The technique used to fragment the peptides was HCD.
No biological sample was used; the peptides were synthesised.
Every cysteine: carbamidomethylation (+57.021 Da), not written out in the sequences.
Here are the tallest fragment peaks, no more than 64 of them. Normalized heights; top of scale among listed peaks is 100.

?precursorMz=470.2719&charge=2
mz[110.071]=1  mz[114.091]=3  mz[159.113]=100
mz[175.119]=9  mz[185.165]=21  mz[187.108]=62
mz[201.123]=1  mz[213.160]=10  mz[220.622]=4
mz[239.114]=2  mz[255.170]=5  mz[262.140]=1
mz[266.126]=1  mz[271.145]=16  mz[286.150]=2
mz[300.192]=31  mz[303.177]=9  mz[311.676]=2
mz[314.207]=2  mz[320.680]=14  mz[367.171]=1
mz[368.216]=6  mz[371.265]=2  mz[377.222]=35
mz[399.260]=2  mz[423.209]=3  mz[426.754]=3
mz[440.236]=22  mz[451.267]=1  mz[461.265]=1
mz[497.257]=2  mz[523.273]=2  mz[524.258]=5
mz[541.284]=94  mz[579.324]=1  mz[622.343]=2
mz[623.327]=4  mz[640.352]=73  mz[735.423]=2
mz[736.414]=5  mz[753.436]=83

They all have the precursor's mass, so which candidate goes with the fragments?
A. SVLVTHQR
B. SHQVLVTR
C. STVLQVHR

A
Count of matched b and y ions: 13 for A, 2 for B and 2 for C.

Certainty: 99%
Peak assignments:
110.071  imm H
159.113  a2
175.119  y1
185.165  int. VL-28
187.108  b2
201.123  int. VT
213.160  int. VL
239.114  int. TH
262.140  y4-18^2+
266.126  int. HQ
271.145  y4^2+
286.150  y2-17
300.192  b3
303.177  y2
311.676  y5-18^2+
314.207  int. LVT
320.680  y5^2+
367.171  int. THQ
368.216  y6-18^2+
371.265  a4
377.222  y6^2+
399.260  b4
423.209  y3-17
426.754  y7^2+
440.236  y3
451.267  int. LVTH
461.265  parent-18^2+
523.273  y4-18
524.258  y4-17
541.284  y4
622.343  y5-18
623.327  y5-17
640.352  y5
735.423  y6-18
736.414  y6-17
753.436  y6